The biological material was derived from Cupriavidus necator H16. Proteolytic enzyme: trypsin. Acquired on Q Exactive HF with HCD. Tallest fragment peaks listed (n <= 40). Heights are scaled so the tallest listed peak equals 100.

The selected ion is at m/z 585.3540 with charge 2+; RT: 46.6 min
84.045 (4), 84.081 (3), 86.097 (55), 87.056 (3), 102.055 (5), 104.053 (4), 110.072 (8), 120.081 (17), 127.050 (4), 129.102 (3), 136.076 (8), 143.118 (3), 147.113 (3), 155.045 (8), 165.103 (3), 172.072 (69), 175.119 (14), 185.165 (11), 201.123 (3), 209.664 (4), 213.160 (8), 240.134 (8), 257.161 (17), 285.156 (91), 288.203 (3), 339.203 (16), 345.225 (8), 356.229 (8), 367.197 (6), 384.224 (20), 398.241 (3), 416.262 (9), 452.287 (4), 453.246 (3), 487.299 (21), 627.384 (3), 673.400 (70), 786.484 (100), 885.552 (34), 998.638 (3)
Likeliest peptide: GNLVISVAAGIR 99%
Modifications: none; Formula: C51H92N16O15; Theoretical neutral mass: 1168.6928 Da; Error: +0.5 ppm; Protein: Pyrroline-5-carboxylate reductase (proC, Q0K740); Location: 94-105; Neutral mass: 1168.693 Da; Order not fixed by the main ion series: G1-N2, S6-V7
Interpreted peaks:
86.097 Imm-L/I
87.056 Imm-N
155.045 b2-NH3+
172.072 b2+
175.119 y1+
185.165 internal-LV-CO
201.123 internal-IS
213.160 internal-LV
257.161 a3+
285.156 b3+
288.203 y2+
345.225 y3+
356.229 a4+
367.197 b4-NH3+
384.224 b4+
416.262 y4+
487.299 y5+
673.400 y7+
786.484 y8+
885.552 y9+
998.638 y10+